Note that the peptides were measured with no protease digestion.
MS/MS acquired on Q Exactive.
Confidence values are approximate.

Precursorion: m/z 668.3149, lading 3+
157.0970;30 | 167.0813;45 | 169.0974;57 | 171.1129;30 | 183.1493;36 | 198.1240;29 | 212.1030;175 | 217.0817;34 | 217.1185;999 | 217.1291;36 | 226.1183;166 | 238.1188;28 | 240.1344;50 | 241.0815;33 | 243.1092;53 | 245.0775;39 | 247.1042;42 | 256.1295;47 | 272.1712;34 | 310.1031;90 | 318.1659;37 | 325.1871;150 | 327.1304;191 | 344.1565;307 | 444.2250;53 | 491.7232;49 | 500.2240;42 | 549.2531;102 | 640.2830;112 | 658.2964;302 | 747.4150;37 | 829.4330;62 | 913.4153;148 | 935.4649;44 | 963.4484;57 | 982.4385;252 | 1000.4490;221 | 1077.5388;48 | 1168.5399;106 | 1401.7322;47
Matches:
  FGTGHSAPSASPAFGANQTPT [90%]
Theoretical neutral mass: 2001.9181 Da | Precursor error: +2.4 ppm | Bond coverage: 8 of 20 | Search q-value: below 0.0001 | Protein: Nuclear pore complex protein Nup153 (Nup153, E9Q3G8) | Location: 1293-1313 | Protein's organism: Mus musculus | Residues the ladder does not order: F1-H5, S6-A7, P8-A10, F14-Q18, P20-T21
Peak annotations: 169.0974 is internal-AP, 217.1185 is y2, 238.1188 is internal-SAP-H2O, 243.1092 is internal-NQ, 256.1295 is internal-SAP, 318.1659 is y3, 344.1565 is internal-NQT, 444.2250 is internal-PAFGA, 491.7232 is b11-H2O^2, 500.2240 is b5, 549.2531 is b12^2, 640.2830 is b7-H2O, 658.2964 is b7, 913.4153 is b10, 982.4385 is b11-H2O, 1000.4490 is b11, 1168.5399 is b13